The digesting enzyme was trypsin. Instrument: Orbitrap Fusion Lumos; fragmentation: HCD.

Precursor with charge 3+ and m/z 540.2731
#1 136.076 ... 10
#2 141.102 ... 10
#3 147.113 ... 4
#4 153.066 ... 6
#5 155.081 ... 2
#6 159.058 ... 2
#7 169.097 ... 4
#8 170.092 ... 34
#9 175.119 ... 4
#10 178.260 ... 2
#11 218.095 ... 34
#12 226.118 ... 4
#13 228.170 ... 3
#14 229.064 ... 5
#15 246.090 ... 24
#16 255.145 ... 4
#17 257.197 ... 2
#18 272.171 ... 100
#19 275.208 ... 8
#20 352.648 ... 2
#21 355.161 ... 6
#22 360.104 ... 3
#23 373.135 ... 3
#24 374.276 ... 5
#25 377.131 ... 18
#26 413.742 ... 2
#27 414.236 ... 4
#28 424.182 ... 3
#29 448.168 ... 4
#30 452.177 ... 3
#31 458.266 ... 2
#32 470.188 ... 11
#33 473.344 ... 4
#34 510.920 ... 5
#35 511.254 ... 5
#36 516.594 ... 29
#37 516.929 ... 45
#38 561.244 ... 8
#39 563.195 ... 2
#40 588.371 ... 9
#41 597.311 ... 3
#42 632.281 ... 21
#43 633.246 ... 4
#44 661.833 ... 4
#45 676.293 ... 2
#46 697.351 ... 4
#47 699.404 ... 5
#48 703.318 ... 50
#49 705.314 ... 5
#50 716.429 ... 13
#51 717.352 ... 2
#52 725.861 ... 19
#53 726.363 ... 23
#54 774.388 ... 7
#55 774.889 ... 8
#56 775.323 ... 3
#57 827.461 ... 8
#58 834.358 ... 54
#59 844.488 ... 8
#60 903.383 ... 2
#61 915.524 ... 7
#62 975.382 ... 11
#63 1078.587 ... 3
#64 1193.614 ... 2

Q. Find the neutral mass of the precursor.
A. The calculation (m/z − 1.00728) × 3 returns 1617.797 Da.

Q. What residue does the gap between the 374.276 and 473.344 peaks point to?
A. Gap of 99.068 observed, consistent with residue mass 99.068 for valine (V).

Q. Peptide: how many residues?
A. Residues: 15.

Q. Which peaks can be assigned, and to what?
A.
147.11  y1
275.21  y2
374.28  y3
473.34  y4
588.37  y5
716.43  y6
844.49  y7
915.52  y8
458.27  y8++
1078.59  y9
1193.61  y10
597.31  y10++
661.83  y11++
697.35  y12++
725.86  y13++
774.39  y14++
516.59  y14+++
169.10  b2
226.12  b3
775.32  b8
903.38  b9
257.20  y2-H2O
699.40  y6-NH3
827.46  y7-NH3
413.74  y7-H2O++
414.24  y7-NH3++
717.35  y13-NH3++
141.10  a2
355.16  int PGAE
373.14  int GAED
470.19  int PGAED
633.25  int PGAEDY
136.08  imm. Y
516.93  y14+++ isotope
726.36  y13++ isotope
774.89  y14++ isotope

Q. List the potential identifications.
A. APGAEDYAQQDVVKK [confident]